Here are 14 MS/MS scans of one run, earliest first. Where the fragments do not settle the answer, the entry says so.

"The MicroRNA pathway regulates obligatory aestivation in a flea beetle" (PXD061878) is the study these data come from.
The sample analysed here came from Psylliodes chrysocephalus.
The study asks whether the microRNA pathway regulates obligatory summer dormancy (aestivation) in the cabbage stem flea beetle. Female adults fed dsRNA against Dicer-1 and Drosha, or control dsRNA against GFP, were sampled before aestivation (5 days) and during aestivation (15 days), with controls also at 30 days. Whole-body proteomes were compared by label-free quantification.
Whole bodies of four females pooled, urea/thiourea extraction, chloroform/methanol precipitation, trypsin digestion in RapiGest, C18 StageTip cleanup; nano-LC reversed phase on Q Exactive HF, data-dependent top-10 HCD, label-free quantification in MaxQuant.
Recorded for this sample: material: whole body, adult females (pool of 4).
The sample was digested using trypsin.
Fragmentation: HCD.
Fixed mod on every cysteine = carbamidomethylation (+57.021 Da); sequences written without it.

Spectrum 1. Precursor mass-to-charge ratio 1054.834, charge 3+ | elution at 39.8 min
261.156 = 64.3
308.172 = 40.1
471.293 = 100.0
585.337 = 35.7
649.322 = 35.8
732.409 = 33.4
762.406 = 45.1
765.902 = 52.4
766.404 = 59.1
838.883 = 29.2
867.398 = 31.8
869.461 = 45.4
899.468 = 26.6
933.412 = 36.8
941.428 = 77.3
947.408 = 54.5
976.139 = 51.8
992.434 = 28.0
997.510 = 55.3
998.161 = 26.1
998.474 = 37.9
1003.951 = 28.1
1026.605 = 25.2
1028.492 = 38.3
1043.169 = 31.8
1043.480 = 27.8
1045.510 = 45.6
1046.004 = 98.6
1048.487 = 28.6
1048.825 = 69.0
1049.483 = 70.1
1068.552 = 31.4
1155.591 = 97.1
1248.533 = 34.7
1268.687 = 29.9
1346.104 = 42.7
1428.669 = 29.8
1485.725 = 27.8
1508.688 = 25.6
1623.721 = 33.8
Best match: GLHGFHIHEFGDNTNGCISAGAHFNPLNK isolated at M+1
ID confidence: firm
Fragment assignments: y2 (261.156); b3 (308.172); y4 (471.293); y5 (585.337); b6 (649.322); y6 (732.409); b7 (762.406); b15^2+ (838.883); b16^2+ (867.398); y7 (869.461); b8 (899.468); b17^2+ (947.408); y9 (997.510); b18^2+ (1003.951); precursor-18^3+ (1048.487); precursor-17^3+ (1048.825); y10 (1068.552); y11 (1155.591); y12 (1268.687); b25^2+ (1346.104); y14 (1485.725)

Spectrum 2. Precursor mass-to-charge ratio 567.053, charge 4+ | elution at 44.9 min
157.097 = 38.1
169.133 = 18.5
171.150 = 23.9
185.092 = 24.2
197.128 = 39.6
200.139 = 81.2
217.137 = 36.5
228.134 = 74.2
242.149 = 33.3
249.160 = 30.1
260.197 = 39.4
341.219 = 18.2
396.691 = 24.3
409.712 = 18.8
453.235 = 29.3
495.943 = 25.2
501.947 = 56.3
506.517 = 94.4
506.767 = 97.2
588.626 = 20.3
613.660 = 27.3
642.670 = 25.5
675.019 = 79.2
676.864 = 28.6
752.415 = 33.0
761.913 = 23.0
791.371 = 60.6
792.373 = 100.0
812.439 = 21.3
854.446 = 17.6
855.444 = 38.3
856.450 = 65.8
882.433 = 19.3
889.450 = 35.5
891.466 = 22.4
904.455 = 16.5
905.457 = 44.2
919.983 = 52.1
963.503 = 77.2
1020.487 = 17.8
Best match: AAVPSGASTGIHEALELRDEIK isolated at M+1
ID confidence: good
Fragment assignments: b3 (242.149); y2 (260.197); y19^4+ (506.517); y19^4+ iso1 (506.767); y17^3+ (613.660); y18^3+ (642.670); y19^3+ (675.019); y11^2+ (676.864); y13^2+ (761.913); y14^2+ (812.439); y16^2+ (891.466); y17^2+ (919.983); y18^2+ (963.503)

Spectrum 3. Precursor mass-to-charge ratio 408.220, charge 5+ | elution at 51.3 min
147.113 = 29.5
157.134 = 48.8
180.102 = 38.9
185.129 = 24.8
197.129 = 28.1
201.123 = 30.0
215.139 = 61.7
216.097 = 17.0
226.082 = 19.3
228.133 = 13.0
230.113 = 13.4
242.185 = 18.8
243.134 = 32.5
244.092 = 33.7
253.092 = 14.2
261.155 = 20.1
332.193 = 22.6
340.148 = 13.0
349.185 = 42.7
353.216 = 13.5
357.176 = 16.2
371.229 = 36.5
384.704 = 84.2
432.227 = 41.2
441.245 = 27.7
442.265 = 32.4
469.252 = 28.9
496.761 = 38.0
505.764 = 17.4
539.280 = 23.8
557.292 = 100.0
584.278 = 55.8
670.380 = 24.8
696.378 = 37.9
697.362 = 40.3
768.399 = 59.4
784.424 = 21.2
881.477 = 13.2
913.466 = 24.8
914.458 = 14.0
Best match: KLEADINELEIALDHANK isolated at M+1
ID confidence: firm
Fragment assignments: y1 (147.113); internal IA-28 (157.134); internal IA (185.129); internal LE-28 (215.139); internal NE-28 (216.097); internal NE-18 (226.082); internal IN (228.133); b2 (242.185); internal LE (243.134); internal NE (244.092); internal DH (253.092); y2 (261.155); y3 (332.193); y6^2+ (349.185); b3-18 (353.216); internal INE (357.176); b3 (371.229); y7^2+ (384.704); y8^2+ (441.245); b4 (442.265); y4 (469.252); y9-18^2+ (496.761); y9^2+ (505.764); b5-18 (539.280); b5 (557.292); y5 (584.278); b6 (670.380); y6 (697.362); y7 (768.399); b7 (784.424); y8 (881.477); b8 (913.466)

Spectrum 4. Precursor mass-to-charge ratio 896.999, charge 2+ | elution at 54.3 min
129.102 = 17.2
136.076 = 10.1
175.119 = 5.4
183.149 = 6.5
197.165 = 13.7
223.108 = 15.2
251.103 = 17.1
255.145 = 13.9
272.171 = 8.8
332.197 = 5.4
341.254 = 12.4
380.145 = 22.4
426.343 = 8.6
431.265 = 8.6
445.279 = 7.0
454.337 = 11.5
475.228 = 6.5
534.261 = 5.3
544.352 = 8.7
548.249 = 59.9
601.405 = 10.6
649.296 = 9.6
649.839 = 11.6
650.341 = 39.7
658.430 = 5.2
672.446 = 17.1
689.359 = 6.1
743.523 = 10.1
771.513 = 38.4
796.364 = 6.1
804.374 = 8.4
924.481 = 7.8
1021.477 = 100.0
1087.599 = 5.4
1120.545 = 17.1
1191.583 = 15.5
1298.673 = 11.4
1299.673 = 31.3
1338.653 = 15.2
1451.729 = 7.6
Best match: KVILFAVPGAFTPGCSK isolated at M+1
ID confidence: firm
Fragment assignments: y1-18 (129.102); internal LFA (332.197); b3 (341.254); a4 (426.343); internal LFAV (431.265); internal ILFA (445.279); b4 (454.337); y5 (548.249); b5 (601.405); y6 (649.296); b6 (672.446); b7 (771.513); y7 (796.364); y10 (1021.477); y11 (1120.545); y12 (1191.583); y13 (1338.653); y14 (1451.729)

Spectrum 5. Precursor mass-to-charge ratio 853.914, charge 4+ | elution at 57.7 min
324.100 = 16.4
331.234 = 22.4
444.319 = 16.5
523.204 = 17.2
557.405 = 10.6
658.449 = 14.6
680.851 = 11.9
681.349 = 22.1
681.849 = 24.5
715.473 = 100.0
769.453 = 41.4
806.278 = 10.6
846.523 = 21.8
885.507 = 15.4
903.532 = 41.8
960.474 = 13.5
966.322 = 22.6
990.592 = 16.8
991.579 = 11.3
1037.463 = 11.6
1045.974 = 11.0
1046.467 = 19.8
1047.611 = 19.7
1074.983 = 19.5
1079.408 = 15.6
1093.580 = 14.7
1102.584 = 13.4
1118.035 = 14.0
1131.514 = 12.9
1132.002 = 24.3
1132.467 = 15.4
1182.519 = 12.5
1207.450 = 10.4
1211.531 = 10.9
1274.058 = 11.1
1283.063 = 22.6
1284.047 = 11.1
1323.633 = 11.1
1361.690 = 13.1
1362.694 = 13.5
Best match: KESEGCDCLQGFQLTHSLGGGTGSGMGTLLIAK isolated at M+3
ID confidence: fair
Also possible: KESEGCDCLQGFQ[+0.9840]LTHSLGGGTGSGMGTLLIAK isolated at M+2 [speculative]
Deamidation and a 13C precursor both add about 1 Da.
Fragment assignments, taking the likeliest candidate: y3 (331.234); y4 (444.319); y5 (557.405); y6 (658.449); y7 (715.473); y8 (846.523); y9-18 (885.507); y9 (903.532); y28^3+ (960.474); b8 (966.322); b18-17^2+ (1037.463); b18^2+ (1045.974); b18^2+ iso1 (1046.467); b9 (1079.408); y23-17^2+ (1093.580); b21^2+ (1131.514); b10 (1207.450); b25-17^2+ (1274.058)

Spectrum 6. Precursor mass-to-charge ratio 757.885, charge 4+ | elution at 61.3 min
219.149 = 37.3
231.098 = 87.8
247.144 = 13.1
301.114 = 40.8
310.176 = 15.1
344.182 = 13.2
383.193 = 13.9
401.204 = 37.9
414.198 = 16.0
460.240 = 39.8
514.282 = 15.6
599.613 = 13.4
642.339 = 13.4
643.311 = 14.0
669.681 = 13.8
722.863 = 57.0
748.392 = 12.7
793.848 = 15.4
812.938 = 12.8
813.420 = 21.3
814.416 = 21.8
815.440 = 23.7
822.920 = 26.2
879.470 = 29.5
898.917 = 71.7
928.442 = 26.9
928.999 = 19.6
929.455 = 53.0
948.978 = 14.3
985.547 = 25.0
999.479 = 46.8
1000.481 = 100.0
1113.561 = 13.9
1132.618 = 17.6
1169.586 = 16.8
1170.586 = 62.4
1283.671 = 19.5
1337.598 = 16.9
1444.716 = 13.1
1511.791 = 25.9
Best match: KIGYNPAAVAFVPISGWHGDNMLEPSEK isolated at M+1
ID confidence: good
Fragment assignments: y4 (460.240); y16^3+ (599.613); y14^2+ (793.848); b8 (815.440); y16^2+ (898.917); b10 (985.547); b11 (1132.618)

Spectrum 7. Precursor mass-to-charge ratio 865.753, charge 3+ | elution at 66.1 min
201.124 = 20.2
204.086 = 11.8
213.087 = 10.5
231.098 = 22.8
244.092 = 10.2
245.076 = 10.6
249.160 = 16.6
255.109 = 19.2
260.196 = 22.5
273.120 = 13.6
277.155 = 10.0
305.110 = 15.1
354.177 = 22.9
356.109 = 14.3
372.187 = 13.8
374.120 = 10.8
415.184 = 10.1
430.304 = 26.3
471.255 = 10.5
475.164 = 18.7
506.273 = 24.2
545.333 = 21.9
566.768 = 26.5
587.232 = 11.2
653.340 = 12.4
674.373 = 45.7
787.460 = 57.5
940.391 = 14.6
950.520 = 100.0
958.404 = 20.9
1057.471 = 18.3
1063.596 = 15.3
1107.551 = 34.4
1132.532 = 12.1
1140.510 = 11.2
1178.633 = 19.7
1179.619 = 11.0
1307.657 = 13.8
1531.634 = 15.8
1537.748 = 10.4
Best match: NGTVVNEEDVTEEDIYIEDGIIK isolated at M+1
ID confidence: firm
Fragment assignments: internal TV (201.124); internal TE-18 (213.087); internal TE (231.098); internal NE (244.092); internal ED (245.076); internal IY-28 (249.160); b3-18 (255.109); y2 (260.196); b3 (273.120); internal IY (277.155); b4-18 (354.177); internal EED-18 (356.109); b4 (372.187); internal EED (374.120); internal IEDG (415.184); y4 (430.304); b5 (471.255); internal TEED (475.164); y5 (545.333); y6 (674.373); y7 (787.460); b9-18 (940.391); y8 (950.520); b9 (958.404); b10 (1057.471); y9 (1063.596); b11-18 (1140.510); y10 (1178.633); y11 (1307.657); b14 (1531.634); y13 (1537.748)

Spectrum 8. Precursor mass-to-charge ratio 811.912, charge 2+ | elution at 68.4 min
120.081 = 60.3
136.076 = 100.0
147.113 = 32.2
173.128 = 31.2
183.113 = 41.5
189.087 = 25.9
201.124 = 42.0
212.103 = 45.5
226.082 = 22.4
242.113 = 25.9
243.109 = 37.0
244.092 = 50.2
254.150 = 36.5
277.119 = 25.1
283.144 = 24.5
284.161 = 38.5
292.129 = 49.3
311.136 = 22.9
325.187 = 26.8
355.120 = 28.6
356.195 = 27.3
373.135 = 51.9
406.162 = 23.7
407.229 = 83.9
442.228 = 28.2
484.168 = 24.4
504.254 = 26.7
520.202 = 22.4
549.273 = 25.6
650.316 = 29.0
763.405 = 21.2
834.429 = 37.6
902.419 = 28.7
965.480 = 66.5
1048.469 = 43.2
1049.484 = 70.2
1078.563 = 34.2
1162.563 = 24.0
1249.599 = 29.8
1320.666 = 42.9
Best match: STIGGQIMALTGMVDK isolated at M+1
ID confidence: good
Also possible: STIGGQ[+0.9840]IMALTGMVDK [speculative]
Deamidation and a 13C precursor both add about 1 Da.
Fragment assignments, taking the likeliest candidate: y1 (147.113); b2 (189.087); internal GGQ (243.109); b3-18 (284.161); internal IGGQ (356.195); y5 (549.273); y6 (650.316); y7 (763.405); y9 (965.480); y10 (1078.563); y13 (1320.666)

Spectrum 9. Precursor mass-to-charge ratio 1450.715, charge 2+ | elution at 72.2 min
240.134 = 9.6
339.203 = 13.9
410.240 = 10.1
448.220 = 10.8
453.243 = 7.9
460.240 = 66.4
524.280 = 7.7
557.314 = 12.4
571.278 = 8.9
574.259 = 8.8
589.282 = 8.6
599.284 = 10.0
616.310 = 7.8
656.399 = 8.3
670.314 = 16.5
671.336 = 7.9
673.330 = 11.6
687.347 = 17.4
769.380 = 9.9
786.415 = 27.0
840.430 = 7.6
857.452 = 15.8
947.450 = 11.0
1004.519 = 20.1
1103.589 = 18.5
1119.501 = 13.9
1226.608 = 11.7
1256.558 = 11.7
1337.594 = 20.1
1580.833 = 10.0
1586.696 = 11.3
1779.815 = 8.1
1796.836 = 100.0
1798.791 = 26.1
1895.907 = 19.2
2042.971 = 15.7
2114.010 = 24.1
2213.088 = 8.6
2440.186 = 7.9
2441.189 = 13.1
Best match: IGYNPAAVAFVPISGWHGDNMLEPSEK isolated at M+1
ID confidence: firm
Fragment assignments: internal PAA (240.134); internal PAAV (339.203); internal PAAVA (410.240); b4 (448.220); y4 (460.240); internal PAAVAF (557.314); y5-18 (571.278); y5 (589.282); b6-17 (599.284); b6 (616.310); b7-17 (670.314); b7 (687.347); b8 (786.415); b9-17 (840.430); b9 (857.452); y8 (947.450); b10 (1004.519); b11 (1103.589); y10 (1119.501); y23^2+ (1226.608); y11 (1256.558); y14 (1586.696); y16-17 (1779.815); y16 (1796.836); y17 (1895.907); y18 (2042.971); y19 (2114.010); y20 (2213.088); b23 (2440.186); b23 iso1 (2441.189)

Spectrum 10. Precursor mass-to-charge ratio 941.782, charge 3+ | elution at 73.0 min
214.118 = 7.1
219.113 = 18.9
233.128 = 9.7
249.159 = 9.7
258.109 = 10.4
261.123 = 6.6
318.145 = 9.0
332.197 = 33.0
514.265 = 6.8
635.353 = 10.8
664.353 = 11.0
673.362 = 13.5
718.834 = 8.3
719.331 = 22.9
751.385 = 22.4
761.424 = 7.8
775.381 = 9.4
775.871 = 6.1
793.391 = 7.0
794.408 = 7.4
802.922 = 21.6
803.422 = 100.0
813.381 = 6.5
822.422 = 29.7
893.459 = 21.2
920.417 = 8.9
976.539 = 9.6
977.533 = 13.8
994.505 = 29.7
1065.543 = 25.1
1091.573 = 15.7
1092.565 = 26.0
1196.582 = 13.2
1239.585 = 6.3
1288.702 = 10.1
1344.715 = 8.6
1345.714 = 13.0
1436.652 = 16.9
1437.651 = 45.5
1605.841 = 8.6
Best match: EKLCYVALDFEQEMATAASSTSLEK isolated at M+2
ID confidence: good
Fragment assignments: y6 (664.353); y14-17^2+ (718.834); y14-17^2+ iso1 (719.331); y7 (751.385); b6-18 (775.381); b6 (793.391); b13^2+ (813.381); y8 (822.422); y9 (893.459); y10 (994.505); y11 (1065.543); y12 (1196.582); y14-17 (1436.652); y14-17 iso1 (1437.651)

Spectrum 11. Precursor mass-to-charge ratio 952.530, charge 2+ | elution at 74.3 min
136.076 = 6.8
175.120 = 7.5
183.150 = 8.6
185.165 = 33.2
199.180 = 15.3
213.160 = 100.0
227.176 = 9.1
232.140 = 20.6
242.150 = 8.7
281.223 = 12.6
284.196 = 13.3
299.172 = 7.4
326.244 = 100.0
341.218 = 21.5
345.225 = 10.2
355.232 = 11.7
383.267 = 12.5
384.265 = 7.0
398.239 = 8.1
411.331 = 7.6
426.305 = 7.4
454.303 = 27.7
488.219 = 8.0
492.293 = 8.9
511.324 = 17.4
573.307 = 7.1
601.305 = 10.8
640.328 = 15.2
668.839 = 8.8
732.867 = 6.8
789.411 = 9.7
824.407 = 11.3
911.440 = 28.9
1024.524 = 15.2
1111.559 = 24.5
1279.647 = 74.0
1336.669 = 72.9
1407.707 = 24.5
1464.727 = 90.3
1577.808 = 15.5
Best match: IVLIGAGPASLSCATFLGR isolated at M+1
ID confidence: firm
Fragment assignments: y1 (175.120); a2 (185.165); internal LI-28 (199.180); b2 (213.160); internal LI (227.176); y2 (232.140); internal IGA (242.150); internal LIG (284.196); internal IGAG (299.172); b3 (326.244); y3 (345.225); internal LIGA (355.232); internal VLIG (383.267); y4 (492.293); y12^2+ (640.328); y13^2+ (668.839); y15^2+ (732.867); y16^2+ (789.411); y7 (824.407); y8 (911.440); y9 (1024.524); y10 (1111.559); y12 (1279.647); y13 (1336.669); y14 (1407.707); y15 (1464.727); y16 (1577.808)

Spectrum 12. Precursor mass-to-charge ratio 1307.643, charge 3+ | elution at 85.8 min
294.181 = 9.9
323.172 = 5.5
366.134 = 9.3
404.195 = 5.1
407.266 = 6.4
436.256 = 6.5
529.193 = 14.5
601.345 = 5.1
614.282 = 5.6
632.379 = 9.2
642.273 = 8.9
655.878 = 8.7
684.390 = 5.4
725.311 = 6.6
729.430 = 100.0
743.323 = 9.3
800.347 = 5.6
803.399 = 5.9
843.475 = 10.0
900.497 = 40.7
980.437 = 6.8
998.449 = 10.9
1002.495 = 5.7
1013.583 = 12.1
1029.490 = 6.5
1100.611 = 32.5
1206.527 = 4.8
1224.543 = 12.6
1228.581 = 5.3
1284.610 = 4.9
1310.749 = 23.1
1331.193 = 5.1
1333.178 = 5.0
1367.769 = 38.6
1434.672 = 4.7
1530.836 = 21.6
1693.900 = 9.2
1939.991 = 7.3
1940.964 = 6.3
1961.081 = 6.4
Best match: YSYDITGPTPEPLSNYLDAQYYGPISIGNPPQLFK isolated at M+2
ID confidence: good
Also possible: YSYDITGPTPEPLSN[+0.9840]YLDAQYYGPISIGNPPQLFK isolated at M+1 [speculative]
Deamidation and a 13C precursor both add about 1 Da.
Fragment assignments, taking the likeliest candidate: y2 (294.181); internal PPQ (323.172); y3 (407.266); internal PPQL (436.256); b4 (529.193); a5 (614.282); y5 (632.379); b5 (642.273); y12^2+ (655.878); y13^2+ (684.390); b6-18 (725.311); y6 (729.430); b6 (743.323); b7 (800.347); y7 (843.475); y8 (900.497); b9-18 (980.437); b9 (998.449); y9 (1013.583); y10 (1100.611); b11-18 (1206.527); b11 (1224.543); y12 (1310.749); y13 (1367.769); b13 (1434.672); y14 (1530.836); y15 (1693.900)

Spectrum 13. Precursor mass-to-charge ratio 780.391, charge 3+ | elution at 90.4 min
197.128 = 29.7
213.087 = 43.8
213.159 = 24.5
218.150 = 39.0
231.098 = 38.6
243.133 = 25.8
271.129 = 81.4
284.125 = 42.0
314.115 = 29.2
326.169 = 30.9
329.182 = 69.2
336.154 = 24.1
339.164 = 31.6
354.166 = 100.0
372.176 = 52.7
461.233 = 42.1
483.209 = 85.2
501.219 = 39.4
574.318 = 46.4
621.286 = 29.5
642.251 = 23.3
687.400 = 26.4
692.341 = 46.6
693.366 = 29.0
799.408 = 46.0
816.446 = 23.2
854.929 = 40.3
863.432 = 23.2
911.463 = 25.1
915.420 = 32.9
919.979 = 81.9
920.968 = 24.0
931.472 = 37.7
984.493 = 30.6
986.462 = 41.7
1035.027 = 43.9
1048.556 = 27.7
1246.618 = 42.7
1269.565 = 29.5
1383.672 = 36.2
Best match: [+27.9949]-LETELQTLHSDLDELLNEAK
ID confidence: fair
Fragment assignments: internal ET-18 (213.087); y2 (218.150); internal ET (231.098); a2 (243.133); b2 (271.129); y3-18 (329.182); b3-18 (354.166); b3 (372.176); y4 (461.233); b4-18 (483.209); b4 (501.219); y5 (574.318); y6 (687.400); y12^2+ (692.341); y14^2+ (799.408); y7 (816.446); y15-17^2+ (854.929); y15^2+ (863.432); y16-17^2+ (911.463); y16^2+ (919.979); y8 (931.472); y17^2+ (984.493); y18^2+ (1035.027); y11 (1246.618); y12 (1383.672)

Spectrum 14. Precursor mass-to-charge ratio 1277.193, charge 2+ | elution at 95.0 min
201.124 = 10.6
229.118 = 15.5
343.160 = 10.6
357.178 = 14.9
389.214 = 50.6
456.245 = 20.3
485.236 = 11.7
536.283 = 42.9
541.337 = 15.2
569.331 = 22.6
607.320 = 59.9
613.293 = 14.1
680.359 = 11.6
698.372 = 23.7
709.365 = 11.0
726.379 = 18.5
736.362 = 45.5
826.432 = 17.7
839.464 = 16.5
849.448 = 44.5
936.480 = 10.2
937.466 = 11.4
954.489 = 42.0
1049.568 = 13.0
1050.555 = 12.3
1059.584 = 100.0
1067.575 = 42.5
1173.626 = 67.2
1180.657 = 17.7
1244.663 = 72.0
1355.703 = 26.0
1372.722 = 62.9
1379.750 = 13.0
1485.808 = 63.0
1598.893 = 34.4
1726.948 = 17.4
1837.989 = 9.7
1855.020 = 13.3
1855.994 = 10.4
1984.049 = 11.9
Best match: DLIGGLEQQLLQANPILEAFGNAK isolated at M+1
ID confidence: firm
Fragment assignments: a2 (201.124); b2 (229.118); internal GGLE (357.178); y4 (389.214); b5 (456.245); y5 (536.283); a6 (541.337); b6 (569.331); y6 (607.320); b7-18 (680.359); b7 (698.372); y7 (736.362); b8 (826.432); y8 (849.448); b9-18 (936.480); b9-17 (937.466); b9 (954.489); b10-18 (1049.568); b10-17 (1050.555); y10 (1059.584); b10 (1067.575); y11 (1173.626); b11 (1180.657); y12 (1244.663); y13-17 (1355.703); y13 (1372.722); b13 (1379.750); y14 (1485.808); y15 (1598.893); y16 (1726.948); y17-17 (1837.989); y17 (1855.020); y18 (1984.049)